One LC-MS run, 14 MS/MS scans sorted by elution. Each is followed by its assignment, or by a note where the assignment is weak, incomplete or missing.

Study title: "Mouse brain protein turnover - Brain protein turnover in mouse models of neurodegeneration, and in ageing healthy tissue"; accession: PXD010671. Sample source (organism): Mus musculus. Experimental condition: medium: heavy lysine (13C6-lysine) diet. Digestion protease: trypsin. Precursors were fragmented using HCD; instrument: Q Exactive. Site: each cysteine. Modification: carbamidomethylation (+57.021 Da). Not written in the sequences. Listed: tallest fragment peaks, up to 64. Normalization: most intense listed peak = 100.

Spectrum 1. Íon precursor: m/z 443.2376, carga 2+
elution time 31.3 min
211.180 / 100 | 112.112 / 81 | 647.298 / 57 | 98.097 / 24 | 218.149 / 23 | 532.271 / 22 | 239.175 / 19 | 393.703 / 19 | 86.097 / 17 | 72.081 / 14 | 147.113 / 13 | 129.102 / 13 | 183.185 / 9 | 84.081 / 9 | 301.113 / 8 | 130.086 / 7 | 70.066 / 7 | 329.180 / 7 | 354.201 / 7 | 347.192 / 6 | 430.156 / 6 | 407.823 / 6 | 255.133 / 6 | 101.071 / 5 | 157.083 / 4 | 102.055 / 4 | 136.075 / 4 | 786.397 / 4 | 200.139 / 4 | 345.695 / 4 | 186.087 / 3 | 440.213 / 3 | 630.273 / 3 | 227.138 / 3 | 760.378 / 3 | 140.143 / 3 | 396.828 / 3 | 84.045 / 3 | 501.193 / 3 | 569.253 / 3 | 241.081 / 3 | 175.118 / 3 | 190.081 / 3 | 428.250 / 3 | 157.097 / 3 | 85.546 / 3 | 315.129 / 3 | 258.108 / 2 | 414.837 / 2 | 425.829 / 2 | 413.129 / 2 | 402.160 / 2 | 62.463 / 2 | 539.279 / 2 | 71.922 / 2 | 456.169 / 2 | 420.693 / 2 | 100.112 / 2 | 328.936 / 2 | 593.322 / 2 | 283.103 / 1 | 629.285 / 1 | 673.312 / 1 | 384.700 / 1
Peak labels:
| m/z | ion |
|---|---|
| 147.113 | y(1) +K |
| 218.149 | y(2) +A |
| 347.192 | y(3) +E |
| 532.271 | y(5) +GQ |
| 647.298 | y(6) +D |
| 760.378 | y(7) +L |
| 239.175 | b(2) +[+26.0157]-VL |
| 354.201 | b(3) +D |
| 539.279 | b(5) +GQ |
| 129.102 | y(1)-18 |
| 130.086 | y(1)-17 |
| 200.139 | y(2)-18 |
| 329.180 | y(3)-18 |
| 629.285 | y(6)-18 |
| 630.273 | y(6)-17 |
| 98.097 | a(1) |
| 211.180 | a(2) |
| 186.087 | internal-GQ |
| 258.108 | internal-QE |
| 301.113 | internal-DGQ |
| 315.129 | internal-GQE |
| 430.156 | internal-DGQE |
| 72.081 | V immonium |
| 84.045 | E-18 immonium |
| 84.081 | K-17 immonium |
| 86.097 | L/I immonium |
| 101.071 | Q immonium |
| 102.055 | E immonium |
Match: [+26.0157]-VLDGQEAK
Est. probability: 50%
Other candidates: something else [50%]

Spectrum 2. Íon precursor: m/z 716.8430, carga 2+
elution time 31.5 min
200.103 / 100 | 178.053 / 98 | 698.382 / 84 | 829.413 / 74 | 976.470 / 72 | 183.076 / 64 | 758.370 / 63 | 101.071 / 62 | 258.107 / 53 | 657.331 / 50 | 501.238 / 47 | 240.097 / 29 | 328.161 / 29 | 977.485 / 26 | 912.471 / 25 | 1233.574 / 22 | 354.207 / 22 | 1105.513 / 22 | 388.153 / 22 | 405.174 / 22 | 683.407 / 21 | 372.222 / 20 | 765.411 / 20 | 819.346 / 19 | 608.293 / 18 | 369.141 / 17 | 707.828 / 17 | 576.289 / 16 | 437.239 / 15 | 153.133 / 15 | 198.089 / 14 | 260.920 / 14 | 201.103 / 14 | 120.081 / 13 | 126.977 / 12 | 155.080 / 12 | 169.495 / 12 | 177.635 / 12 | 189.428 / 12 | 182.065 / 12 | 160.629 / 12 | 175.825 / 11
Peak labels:
| m/z | ion |
|---|---|
| 153.133 | y(1) +K[+6.0201] |
| 354.207 | y(3) +SN |
| 501.238 | y(4) +M[+15.9949] |
| 657.331 | y(6) +GV |
| 758.370 | y(7) +T |
| 829.413 | y(8) +A |
| 976.470 | y(9) +F |
| 1105.513 | y(10) +E |
| 1233.574 | y(11) +Q |
| 200.103 | b(2) +AQ |
| 328.161 | b(3) +Q |
| 437.239 | y(4)-64 |
| 765.411 | y(8)-64 |
| 608.293 | y(11)-18(2+) |
| 183.076 | b(2)-17 |
| 707.828 | precursor-18(2+) |
| 240.097 | internal-QE-18 |
| 258.107 | internal-QE |
| 405.174 | internal-QEF |
| 101.071 | Q immonium |
| 120.081 | F immonium |
Match: AQQEFATGVM[+15.9949]SNK[+6.0201]
Est. probability: 99%
PTMs: oxidation on M10 and a heavy SILAC label on K13
Precursor mass error: -3.1 ppm
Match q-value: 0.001

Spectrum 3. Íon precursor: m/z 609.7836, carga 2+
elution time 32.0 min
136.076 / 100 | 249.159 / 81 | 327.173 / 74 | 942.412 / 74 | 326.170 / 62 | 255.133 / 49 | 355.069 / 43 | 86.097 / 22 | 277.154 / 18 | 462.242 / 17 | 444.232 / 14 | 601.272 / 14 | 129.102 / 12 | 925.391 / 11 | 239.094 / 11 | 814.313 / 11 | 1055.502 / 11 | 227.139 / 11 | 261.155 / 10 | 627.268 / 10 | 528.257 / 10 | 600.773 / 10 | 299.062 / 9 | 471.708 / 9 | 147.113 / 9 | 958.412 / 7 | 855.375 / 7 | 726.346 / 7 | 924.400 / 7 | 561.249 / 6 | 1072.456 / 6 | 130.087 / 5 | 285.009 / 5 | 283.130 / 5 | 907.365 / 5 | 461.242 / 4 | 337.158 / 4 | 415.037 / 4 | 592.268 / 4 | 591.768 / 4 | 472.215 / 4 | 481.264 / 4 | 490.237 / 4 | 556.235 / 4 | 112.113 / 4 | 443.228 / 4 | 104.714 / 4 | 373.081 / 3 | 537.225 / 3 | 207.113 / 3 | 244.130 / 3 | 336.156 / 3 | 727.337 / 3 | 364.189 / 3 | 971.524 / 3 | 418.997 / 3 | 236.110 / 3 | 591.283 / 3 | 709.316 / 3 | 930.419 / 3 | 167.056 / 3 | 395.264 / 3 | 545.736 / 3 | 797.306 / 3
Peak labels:
| m/z | ion |
|---|---|
| 147.113 | y(1) +K |
| 261.155 | y(2) +N |
| 556.235 | y(5) +SGE[+21.9819] |
| 627.268 | y(6) +A |
| 726.346 | y(7) +V |
| 855.375 | y(8) +E |
| 942.412 | y(9) +S |
| 471.708 | y(9)(2+) |
| 1055.502 | y(10) +L |
| 528.257 | y(10)(2+) |
| 277.154 | b(2) +YL |
| 364.189 | b(3) +S |
| 958.412 | b(9) |
| 1072.456 | b(10) +N |
| 129.102 | y(1)-18 |
| 130.087 | y(1)-17 |
| 244.130 | y(2)-17 |
| 709.316 | y(7)-17 |
| 924.400 | y(9)-18 |
| 925.391 | y(9)-17 |
| 249.159 | a(2) |
| 930.419 | a(9) |
| 600.773 | precursor-18(2+) |
| 601.272 | precursor-17(2+) |
| 86.097 | L/I immonium |
| 136.076 | Y immonium |
Match: YLSEVASGENK and a sodium ion in place of a proton (+21.982 Da), position not fixed by the fragments
Est. probability: 90%

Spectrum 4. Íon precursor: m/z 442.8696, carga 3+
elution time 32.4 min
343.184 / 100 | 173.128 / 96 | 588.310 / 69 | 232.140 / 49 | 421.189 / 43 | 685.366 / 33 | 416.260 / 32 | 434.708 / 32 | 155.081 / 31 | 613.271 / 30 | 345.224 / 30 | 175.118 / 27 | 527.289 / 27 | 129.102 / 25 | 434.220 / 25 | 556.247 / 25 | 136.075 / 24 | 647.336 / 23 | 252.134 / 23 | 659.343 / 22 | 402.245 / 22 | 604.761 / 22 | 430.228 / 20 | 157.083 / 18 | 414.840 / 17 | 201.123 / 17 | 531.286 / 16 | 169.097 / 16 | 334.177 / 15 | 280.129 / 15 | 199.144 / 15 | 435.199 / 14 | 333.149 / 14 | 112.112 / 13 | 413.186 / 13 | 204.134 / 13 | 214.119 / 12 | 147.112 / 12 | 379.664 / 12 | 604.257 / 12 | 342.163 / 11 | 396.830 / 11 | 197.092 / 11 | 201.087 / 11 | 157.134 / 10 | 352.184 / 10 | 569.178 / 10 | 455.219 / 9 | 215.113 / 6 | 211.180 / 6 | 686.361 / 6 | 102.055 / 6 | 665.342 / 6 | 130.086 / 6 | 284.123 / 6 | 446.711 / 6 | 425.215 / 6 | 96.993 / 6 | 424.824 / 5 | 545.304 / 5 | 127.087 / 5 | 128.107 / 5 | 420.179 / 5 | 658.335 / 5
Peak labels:
| m/z | ion |
|---|---|
| 175.118 | y(1) +R |
| 232.140 | y(2) +G |
| 345.224 | y(3) +L |
| 416.260 | y(4) +A |
| 545.304 | y(5) +E |
| 659.343 | y(7) +GG |
| 214.119 | b(2) +VN |
| 569.178 | b(5) +SD[+23.9581]E |
| 215.113 | y(2)-17 |
| 527.289 | y(5)-18 |
| 197.092 | b(2)-17 |
| 284.123 | b(3)-17 |
| 102.055 | E immonium |
Match: VNSDEVGGEALGR plus an aluminium ion in place of three protons (+23.958 Da), site not determined
Est. probability: 90%

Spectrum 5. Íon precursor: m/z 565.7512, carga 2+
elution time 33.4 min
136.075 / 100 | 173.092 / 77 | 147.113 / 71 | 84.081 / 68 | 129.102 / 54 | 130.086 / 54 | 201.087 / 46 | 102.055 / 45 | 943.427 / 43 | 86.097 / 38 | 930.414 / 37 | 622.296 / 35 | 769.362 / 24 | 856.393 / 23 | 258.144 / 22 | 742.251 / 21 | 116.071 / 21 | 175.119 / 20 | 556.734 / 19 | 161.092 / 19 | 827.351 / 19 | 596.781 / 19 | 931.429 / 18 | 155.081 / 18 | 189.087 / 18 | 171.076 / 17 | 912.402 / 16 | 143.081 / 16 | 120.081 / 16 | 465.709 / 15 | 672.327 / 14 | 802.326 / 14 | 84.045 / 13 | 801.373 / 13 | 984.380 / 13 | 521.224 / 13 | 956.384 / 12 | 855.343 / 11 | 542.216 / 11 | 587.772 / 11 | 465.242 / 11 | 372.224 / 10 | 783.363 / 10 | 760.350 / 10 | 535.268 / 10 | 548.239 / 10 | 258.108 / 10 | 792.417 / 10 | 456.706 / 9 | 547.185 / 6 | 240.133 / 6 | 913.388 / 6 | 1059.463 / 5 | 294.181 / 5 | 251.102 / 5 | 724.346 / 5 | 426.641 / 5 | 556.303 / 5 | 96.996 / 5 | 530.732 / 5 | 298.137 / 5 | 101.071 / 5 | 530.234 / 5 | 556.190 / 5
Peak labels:
| m/z | ion |
|---|---|
| 147.113 | y(1) +K |
| 801.373 | y(6) |
| 930.414 | y(7) +E |
| 465.709 | y(7)(2+) |
| 1059.463 | y(8) +E |
| 530.234 | y(8)(2+) |
| 201.087 | b(2) +AE |
| 742.251 | b(6) |
| 855.343 | b(7) +I |
| 984.380 | b(8) +E |
| 129.102 | y(1)-18 |
| 130.086 | y(1)-17 |
| 258.144 | y(2)-18 |
| 783.363 | y(6)-18 |
| 912.402 | y(7)-18 |
| 913.388 | y(7)-17 |
| 456.706 | y(7)-18(2+) |
| 521.224 | y(8)-18(2+) |
| 173.092 | a(2) |
| 827.351 | a(7) |
| 84.045 | E-18 immonium |
| 84.081 | K-17 immonium |
| 86.097 | L/I immonium |
| 102.055 | E immonium |
| 120.081 | F immonium |
| 530.732 | y(8)(2+) iso1 |
Match: AEEEFNIEK with a sodium ion in place of a proton (+21.982 Da); the site is not settled
Est. probability: 90%

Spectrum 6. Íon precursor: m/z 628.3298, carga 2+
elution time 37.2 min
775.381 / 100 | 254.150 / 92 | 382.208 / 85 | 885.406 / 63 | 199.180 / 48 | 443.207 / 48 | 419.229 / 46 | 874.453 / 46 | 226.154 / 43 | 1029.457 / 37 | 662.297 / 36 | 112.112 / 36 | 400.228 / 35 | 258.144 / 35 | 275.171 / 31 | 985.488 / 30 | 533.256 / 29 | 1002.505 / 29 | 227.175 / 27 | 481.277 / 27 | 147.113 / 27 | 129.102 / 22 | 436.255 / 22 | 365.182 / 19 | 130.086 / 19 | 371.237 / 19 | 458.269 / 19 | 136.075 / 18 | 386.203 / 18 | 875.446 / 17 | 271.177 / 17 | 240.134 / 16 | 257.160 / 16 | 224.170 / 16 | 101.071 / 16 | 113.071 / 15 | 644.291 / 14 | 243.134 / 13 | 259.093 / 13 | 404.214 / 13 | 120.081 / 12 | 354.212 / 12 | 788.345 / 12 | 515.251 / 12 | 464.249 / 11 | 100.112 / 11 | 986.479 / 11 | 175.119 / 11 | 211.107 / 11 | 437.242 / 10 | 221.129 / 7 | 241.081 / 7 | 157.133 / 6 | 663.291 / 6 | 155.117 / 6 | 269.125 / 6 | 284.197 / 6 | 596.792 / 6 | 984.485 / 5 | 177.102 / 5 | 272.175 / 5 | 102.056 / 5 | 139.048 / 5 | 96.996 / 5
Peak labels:
| m/z | ion |
|---|---|
| 147.113 | y(1) +K |
| 275.171 | y(2) +Q |
| 404.214 | y(3) +E |
| 533.256 | y(4) +E |
| 662.297 | y(5) +E |
| 775.381 | y(6) +L |
| 874.453 | y(7) +V |
| 1002.505 | y(8) +Q |
| 254.150 | b(2) +[+26.0157]-LN |
| 382.208 | b(3) +Q |
| 481.277 | b(4) +V |
| 129.102 | y(1)-18 |
| 130.086 | y(1)-17 |
| 257.160 | y(2)-18 |
| 258.144 | y(2)-17 |
| 386.203 | y(3)-18 |
| 644.291 | y(5)-18 |
| 985.488 | y(8)-17 |
| 365.182 | b(3)-17 |
| 464.249 | b(4)-17 |
| 112.112 | a(1) |
| 226.154 | a(2) |
| 354.212 | a(3) |
| 241.081 | internal-EE-18 |
| 243.134 | internal-LE |
| 259.093 | internal-EE |
| 101.071 | Q immonium |
| 102.056 | E immonium |
Match: [+26.0157]-LNQVLEEEQK
Est. probability: 80%
Other candidates: something else [20%]

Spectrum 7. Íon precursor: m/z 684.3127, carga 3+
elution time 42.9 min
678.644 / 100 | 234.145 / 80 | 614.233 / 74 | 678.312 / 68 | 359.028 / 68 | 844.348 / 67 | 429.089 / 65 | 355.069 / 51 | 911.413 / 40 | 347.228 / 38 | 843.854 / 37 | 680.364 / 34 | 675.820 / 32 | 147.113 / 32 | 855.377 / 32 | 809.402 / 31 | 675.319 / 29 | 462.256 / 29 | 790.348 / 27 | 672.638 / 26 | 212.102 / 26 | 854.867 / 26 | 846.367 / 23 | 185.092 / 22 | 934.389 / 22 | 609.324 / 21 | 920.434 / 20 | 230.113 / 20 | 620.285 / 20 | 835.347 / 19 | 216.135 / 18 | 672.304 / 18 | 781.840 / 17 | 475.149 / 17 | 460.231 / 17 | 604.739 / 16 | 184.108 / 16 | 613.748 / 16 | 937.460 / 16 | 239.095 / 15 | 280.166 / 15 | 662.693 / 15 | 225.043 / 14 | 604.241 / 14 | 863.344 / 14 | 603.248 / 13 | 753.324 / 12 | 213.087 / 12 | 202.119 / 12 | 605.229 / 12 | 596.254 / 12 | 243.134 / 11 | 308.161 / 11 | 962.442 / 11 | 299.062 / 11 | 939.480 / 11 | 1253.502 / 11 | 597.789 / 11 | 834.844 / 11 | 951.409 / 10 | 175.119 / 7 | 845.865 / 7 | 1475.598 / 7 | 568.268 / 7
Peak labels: no ion series assigned
Match: no peptide assigned

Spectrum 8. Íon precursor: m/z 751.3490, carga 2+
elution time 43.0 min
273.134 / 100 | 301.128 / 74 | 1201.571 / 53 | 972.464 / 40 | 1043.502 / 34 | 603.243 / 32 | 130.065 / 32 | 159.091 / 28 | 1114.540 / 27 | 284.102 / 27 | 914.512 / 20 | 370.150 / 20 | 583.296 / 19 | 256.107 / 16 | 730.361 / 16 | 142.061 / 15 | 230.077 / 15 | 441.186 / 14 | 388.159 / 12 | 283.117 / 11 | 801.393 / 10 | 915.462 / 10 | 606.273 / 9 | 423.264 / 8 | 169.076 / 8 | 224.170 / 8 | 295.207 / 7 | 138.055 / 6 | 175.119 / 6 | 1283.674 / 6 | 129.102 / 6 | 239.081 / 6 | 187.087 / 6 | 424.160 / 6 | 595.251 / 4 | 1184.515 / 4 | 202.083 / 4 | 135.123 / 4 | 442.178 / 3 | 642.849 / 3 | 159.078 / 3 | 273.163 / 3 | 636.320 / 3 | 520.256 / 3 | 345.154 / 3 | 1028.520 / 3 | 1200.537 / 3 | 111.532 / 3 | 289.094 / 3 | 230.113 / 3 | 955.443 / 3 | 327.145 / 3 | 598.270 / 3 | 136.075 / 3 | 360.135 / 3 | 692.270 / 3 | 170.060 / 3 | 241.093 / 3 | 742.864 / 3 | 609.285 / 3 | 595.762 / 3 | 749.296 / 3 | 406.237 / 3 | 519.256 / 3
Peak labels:
| m/z | ion |
|---|---|
| 224.170 | y(2) +AK[+6.0201] |
| 295.207 | y(3) +A |
| 423.264 | y(4) +Q |
| 583.296 | y(5) +C |
| 730.361 | y(6) +F |
| 801.393 | y(7) +A |
| 972.464 | y(9) +GN |
| 1043.502 | y(10) +A |
| 1114.540 | y(11) +A |
| 1201.571 | y(12) +S |
| 301.128 | b(2) +NW |
| 388.159 | b(3) +S |
| 135.123 | y(1)-18 |
| 406.237 | y(4)-17 |
| 955.443 | y(9)-17 |
| 283.117 | b(2)-18 |
| 284.102 | b(2)-17 |
| 370.150 | b(3)-18 |
| 441.186 | b(4)-18 |
| 442.178 | b(4)-17 |
| 273.134 | a(2) |
| 159.078 | internal-SA |
| 230.113 | internal-SAA |
| 289.094 | internal-CQ |
| 327.145 | internal-WSA-18 |
| 345.154 | internal-WSA |
| 360.135 | internal-CQA |
| 159.091 | W immonium |
Match: NWSAAGNAFCQAAK[+6.0201]
Est. probability: 99%
PTMs: a heavy SILAC label on K14
Precursor mass error: -2.7 ppm
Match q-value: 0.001

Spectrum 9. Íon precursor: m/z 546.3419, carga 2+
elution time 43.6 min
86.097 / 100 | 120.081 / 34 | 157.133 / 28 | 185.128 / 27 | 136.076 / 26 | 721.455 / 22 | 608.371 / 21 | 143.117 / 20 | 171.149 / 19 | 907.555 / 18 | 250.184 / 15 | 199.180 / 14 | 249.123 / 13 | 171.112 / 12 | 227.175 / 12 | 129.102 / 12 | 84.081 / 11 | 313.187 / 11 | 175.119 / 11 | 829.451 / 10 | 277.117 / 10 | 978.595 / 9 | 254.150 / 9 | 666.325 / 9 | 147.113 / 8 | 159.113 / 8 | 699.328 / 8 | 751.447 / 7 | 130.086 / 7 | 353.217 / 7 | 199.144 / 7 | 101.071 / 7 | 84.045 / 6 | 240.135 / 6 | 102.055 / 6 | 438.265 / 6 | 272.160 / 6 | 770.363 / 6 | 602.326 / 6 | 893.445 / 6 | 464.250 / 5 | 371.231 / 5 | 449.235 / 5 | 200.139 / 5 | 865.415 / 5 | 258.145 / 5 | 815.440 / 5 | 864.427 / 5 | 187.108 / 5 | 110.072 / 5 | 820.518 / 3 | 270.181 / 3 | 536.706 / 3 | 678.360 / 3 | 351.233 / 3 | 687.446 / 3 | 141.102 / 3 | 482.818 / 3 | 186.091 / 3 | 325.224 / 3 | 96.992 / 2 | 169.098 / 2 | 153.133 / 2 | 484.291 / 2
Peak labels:
| m/z | ion |
|---|---|
| 153.133 | y(1) +K[+6.0201] |
| 250.184 | y(2) +P |
| 351.233 | y(3) +T |
| 438.265 | y(4) +S |
| 608.371 | y(6) +GI |
| 721.455 | y(7) +L |
| 820.518 | y(8) +V |
| 907.555 | y(9) +S |
| 978.595 | y(10) +A |
| 185.128 | b(2) +IA |
| 272.160 | b(3) +S |
| 371.231 | b(4) +V |
| 254.150 | b(3)-18 |
| 353.217 | b(4)-18 |
| 157.133 | a(2) |
| 143.117 | internal-LG-28 |
| 159.113 | internal-SV-28 |
| 169.098 | internal-SV-18 |
| 171.112 | internal-LG |
| 187.108 | internal-SV |
| 240.135 | internal-ASV-18 |
| 258.145 | internal-ASV |
| 270.181 | internal-VLG |
| 86.097 | L/I immonium |
Match: IASVLGISTPK[+6.0201]
Est. probability: 99%
PTMs: a heavy SILAC label on K11
Precursor mass error: -0.1 ppm
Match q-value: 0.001

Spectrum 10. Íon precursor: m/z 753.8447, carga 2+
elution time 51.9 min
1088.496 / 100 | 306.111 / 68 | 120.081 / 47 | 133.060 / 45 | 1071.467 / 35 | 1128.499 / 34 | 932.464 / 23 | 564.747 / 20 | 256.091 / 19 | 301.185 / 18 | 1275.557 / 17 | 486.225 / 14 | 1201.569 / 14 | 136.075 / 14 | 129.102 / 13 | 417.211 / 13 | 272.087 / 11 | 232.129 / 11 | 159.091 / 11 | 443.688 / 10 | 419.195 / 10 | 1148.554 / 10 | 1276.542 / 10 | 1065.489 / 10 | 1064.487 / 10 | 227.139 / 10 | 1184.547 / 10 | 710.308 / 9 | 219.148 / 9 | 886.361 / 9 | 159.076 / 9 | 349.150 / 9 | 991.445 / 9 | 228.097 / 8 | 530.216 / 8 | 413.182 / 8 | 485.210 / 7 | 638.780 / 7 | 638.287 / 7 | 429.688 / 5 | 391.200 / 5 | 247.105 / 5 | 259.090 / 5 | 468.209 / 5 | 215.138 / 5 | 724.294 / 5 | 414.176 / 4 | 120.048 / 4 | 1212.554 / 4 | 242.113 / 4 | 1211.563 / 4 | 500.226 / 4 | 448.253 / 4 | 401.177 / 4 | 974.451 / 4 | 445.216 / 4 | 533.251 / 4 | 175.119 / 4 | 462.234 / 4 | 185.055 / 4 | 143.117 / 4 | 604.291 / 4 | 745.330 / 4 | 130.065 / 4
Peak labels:
| m/z | ion |
|---|---|
| 133.060 | y(1) +N |
| 232.129 | y(2) +V |
| 530.216 | y(4) +E[+21.9819]F |
| 991.445 | y(8) |
| 1088.496 | y(9) +P |
| 1201.569 | y(10) +L |
| 159.076 | b(2) +TG |
| 306.111 | b(3) +M[+15.9949] |
| 419.195 | b(4) +L |
| 1128.499 | b(10) |
| 1275.557 | b(11) +F |
| 1071.467 | y(9)-17 |
| 1184.547 | y(10)-17 |
| 242.113 | b(3)-64 |
| 1211.563 | b(11)-64 |
| 391.200 | a(4) |
| 745.330 | precursor-17(2+) |
| 349.150 | internal-ANY |
| 462.234 | internal-ANYI |
| 710.308 | internal-PANYIE[+21.9819] |
| 120.081 | F immonium |
| 136.075 | Y immonium |
Match: TGM[+15.9949]LPANYIEFVN plus a sodium ion in place of a proton (+21.982 Da), site not determined
Est. probability: 90%

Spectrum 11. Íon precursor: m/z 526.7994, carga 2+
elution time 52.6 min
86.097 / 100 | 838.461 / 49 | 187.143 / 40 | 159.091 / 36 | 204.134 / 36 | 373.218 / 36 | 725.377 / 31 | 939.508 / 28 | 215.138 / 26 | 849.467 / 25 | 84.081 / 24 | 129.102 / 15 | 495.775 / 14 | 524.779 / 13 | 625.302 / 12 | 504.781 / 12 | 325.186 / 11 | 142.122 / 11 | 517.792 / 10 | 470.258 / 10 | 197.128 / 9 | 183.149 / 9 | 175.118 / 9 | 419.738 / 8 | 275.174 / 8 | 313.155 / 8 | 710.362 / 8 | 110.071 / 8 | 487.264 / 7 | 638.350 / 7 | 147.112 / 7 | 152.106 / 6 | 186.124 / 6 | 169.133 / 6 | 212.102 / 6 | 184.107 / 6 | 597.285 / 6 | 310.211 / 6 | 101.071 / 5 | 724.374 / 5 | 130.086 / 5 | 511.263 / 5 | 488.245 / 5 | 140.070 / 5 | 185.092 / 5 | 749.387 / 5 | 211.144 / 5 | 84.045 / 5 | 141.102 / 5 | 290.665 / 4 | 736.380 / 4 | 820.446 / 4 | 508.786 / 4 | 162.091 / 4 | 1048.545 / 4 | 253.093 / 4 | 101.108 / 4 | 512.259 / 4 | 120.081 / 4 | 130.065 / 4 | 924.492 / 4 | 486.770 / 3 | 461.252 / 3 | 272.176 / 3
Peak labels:
| m/z | ion |
|---|---|
| 147.112 | y(1) +K |
| 204.134 | y(2) +G |
| 638.350 | y(6) |
| 725.377 | y(7) +S |
| 838.461 | y(8) +L |
| 419.738 | y(8)(2+) |
| 939.508 | y(9) +T |
| 470.258 | y(9)(2+) |
| 215.138 | b(2) +LT |
| 849.467 | b(8) |
| 129.102 | y(1)-18 |
| 130.086 | y(1)-17 |
| 186.124 | y(2)-18 |
| 820.446 | y(8)-18 |
| 461.252 | y(9)-18(2+) |
| 197.128 | b(2)-18 |
| 310.211 | b(3)-18 |
| 187.143 | a(2) |
| 517.792 | precursor-18(2+) |
| 84.081 | K-17 immonium |
| 86.097 | L/I immonium |
| 101.108 | K immonium |
Match: LTLSALLDGK plus a sodium ion in place of a proton (+21.982 Da), site not determined
Est. probability: 45%
Other candidates: LTLSALIDGK with a sodium ion in place of a proton (+21.982 Da) (unlocalised) [45%]
I/L variants: identical fragment masses.

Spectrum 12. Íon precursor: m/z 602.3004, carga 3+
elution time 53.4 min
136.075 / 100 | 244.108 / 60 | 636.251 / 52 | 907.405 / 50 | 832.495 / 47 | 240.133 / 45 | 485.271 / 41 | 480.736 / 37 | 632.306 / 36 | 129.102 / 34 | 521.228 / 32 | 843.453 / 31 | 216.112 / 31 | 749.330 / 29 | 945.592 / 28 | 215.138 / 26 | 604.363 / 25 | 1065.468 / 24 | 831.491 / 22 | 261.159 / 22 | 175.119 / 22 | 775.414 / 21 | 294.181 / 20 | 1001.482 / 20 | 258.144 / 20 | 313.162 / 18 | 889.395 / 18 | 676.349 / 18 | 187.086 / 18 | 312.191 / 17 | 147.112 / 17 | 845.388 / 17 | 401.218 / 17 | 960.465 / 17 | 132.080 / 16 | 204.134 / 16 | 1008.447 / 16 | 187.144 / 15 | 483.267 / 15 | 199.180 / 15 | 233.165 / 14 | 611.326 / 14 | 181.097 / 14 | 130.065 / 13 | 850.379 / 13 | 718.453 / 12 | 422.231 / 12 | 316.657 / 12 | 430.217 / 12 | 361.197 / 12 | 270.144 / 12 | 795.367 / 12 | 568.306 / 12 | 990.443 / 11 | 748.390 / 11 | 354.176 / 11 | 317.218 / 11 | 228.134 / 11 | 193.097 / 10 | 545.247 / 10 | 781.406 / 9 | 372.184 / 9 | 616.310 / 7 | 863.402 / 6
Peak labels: no ion series assigned
Match: none found

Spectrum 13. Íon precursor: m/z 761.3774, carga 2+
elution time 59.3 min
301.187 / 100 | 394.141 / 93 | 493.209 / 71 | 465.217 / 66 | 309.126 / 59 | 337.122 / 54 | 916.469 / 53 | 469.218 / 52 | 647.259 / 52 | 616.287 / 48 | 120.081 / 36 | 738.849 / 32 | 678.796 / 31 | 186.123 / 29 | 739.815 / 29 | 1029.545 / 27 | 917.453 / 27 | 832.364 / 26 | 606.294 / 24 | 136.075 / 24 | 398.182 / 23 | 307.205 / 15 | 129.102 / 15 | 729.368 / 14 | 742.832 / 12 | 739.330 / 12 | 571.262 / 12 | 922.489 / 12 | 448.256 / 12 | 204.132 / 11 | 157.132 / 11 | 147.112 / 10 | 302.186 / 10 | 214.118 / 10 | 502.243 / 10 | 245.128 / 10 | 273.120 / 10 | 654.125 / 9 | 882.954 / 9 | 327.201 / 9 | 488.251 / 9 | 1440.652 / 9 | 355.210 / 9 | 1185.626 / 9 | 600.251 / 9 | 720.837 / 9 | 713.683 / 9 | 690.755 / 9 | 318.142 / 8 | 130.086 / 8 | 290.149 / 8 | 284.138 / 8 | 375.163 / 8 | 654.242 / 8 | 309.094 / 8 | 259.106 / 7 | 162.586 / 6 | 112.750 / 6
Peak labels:
| m/z | ion |
|---|---|
| 147.112 | y(1) +K |
| 204.132 | y(2) +G |
| 301.187 | y(3) +P |
| 448.256 | y(4) +F |
| 916.469 | y(8) |
| 1029.545 | y(9) +L |
| 1185.626 | y(11) +GV |
| 337.122 | b(2) +[+26.0157]-M[+15.9949]Y |
| 394.141 | b(3) +G |
| 493.209 | b(4) +V |
| 606.294 | b(5) +L |
| 129.102 | y(1)-18 |
| 130.086 | y(1)-17 |
| 186.123 | y(2)-18 |
| 309.126 | a(2) |
| 465.217 | a(4) |
| 245.128 | internal-FP |
| 284.138 | internal-PW |
| 398.182 | internal-PWN |
| 469.218 | internal-PWNA |
| 616.287 | internal-PWNAF |
| 120.081 | F immonium |
| 136.075 | Y immonium |
Match: [+26.0157]-M[+15.9949]YGVLPWNAFPGK
Est. probability: 85%
Other candidates: something else [15%]
PTMs: an acetaldehyde adduct on the N-terminus and oxidation on M1
Precursor mass error: -5.5 ppm
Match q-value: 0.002

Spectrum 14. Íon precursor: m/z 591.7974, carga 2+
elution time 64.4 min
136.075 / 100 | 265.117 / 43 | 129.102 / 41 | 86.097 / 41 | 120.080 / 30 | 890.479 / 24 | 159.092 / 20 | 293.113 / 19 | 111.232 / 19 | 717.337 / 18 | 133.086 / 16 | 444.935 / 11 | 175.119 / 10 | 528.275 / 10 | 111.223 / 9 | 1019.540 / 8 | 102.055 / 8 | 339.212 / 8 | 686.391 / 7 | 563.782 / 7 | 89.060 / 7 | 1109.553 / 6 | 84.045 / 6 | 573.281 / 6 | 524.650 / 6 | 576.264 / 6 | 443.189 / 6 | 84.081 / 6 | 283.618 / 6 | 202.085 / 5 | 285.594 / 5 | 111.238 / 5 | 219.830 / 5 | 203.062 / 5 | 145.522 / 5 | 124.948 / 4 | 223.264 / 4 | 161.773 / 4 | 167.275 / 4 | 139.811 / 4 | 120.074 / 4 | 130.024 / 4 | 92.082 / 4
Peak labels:
| m/z | ion |
|---|---|
| 339.212 | y(2) +WK[+6.0201] |
| 686.391 | y(5) +FSL |
| 890.479 | y(7) +GF |
| 1019.540 | y(8) +E |
| 293.113 | b(2) +YE |
| 265.117 | a(2) |
| 84.045 | E-18 immonium |
| 86.097 | L/I immonium |
| 102.055 | E immonium |
| 120.080 | F immonium |
| 136.075 | Y immonium |
| 159.092 | W immonium |
Match: YEGFFSLWK[+6.0201]
Est. probability: 30%
Other candidates: something else [70%]